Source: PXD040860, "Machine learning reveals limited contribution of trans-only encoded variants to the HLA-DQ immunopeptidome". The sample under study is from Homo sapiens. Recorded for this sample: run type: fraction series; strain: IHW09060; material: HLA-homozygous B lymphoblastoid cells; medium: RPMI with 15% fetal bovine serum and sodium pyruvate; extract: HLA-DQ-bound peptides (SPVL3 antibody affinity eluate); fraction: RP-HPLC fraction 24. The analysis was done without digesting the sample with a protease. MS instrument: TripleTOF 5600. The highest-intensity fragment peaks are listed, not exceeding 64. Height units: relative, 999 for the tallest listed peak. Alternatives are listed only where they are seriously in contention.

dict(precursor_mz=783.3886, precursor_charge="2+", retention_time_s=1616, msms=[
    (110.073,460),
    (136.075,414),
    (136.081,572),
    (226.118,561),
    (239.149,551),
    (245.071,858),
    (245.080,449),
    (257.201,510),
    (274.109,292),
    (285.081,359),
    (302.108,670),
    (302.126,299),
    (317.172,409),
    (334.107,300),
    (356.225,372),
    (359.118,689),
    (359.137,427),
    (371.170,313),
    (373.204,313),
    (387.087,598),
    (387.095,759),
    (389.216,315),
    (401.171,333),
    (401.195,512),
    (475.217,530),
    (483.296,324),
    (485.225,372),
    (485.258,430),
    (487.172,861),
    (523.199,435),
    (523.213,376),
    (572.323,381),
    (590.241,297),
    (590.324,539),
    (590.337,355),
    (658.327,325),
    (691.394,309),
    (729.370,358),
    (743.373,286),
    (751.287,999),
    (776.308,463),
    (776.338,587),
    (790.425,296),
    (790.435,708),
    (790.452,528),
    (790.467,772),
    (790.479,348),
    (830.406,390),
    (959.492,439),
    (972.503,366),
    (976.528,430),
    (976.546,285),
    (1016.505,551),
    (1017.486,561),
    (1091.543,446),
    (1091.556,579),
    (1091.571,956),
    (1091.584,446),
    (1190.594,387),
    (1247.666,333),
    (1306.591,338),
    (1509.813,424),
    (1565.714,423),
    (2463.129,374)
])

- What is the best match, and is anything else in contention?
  {"KNISFTVWDVGGQD": 0.99}

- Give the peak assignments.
  226.118: b2-NH3
245.080: y2-NH3
302.108: y3-NH3
356.225: b3
359.118: y4-NH3
475.217: y5
572.323: b5-H2O
590.241: y6
590.324: b5
691.394: b6
776.308: y7
790.452: b7
959.492: b8-NH3
976.528: b8
1091.556: b9
1190.594: b10
1247.666: b11
1306.591: y12-NH3

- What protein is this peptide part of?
  ADP-ribosylation factor 1 (ARF1, P84077), residues 59 to 72 (other genes whose proteins hold it: 1).

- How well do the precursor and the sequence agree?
  Error +6.7 ppm vs. calculated m/z 783.3834.

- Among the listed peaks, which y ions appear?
  y5, y6 and y7.

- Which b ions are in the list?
  b3, b5, b6, b7, b8, b9, b10 and b11.